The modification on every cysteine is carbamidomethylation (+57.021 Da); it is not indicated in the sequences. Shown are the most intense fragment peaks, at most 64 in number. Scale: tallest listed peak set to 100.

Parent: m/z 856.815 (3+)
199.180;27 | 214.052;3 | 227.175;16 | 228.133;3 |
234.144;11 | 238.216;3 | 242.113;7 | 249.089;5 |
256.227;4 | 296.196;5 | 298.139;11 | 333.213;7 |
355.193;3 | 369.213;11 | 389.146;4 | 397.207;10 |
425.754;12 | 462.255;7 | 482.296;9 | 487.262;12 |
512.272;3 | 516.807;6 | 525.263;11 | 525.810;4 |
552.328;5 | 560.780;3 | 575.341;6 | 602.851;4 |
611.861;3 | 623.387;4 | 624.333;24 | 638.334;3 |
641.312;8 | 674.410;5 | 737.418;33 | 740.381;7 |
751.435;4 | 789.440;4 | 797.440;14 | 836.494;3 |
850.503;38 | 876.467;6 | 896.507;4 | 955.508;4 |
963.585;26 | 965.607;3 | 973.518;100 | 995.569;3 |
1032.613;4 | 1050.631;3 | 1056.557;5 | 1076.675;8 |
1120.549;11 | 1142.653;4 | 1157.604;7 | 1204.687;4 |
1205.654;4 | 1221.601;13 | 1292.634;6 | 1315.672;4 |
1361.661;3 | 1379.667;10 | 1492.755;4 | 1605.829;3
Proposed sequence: LLPAEVQVILLSATM(ox)PSDVLEVSK (almost certain)
Formula: C115H198N26O37S | Monoisotopic mass: 2567.4132 Da | Cleavages seen: 17 of 23 | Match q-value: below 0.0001 | Precursor neutral mass: 2567.423 Da | Residues whose order the peaks leave open: P3-Q7, S23-K24
Fragment annotation:
a2: 199.180
b2: 227.175
internal VQ: 228.133
y2: 234.144
internal TM(ox): 249.089
internal PAE: 298.139
y3: 333.213
internal PAEV: 397.207
y4: 462.255
y9^2+: 487.262
internal PSDVL: 512.272
internal PAEVQ: 525.263
y10^2+: 560.780
y5: 575.341
internal PAEVQV: 624.333
internal PSDVLE: 641.312
y6: 674.410
b7: 751.435
y7: 789.440
b8: 850.503
y8: 876.467
y9-H2O: 955.508
b9: 963.585
y9: 973.518
y10-CH4SO: 1056.557
b10: 1076.675
y10: 1120.549
y11-CH4SO: 1157.604
y11: 1221.601
y12: 1292.634
y13-CH4SO: 1315.672
y13-H2O: 1361.661
y13: 1379.667
y14: 1492.755
y15: 1605.829

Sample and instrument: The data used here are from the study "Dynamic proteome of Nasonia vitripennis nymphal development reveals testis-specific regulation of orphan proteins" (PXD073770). Sample source (organism): Nasonia vitripennis. Digest: trypsin. Acquisition was done on Q Exactive HF.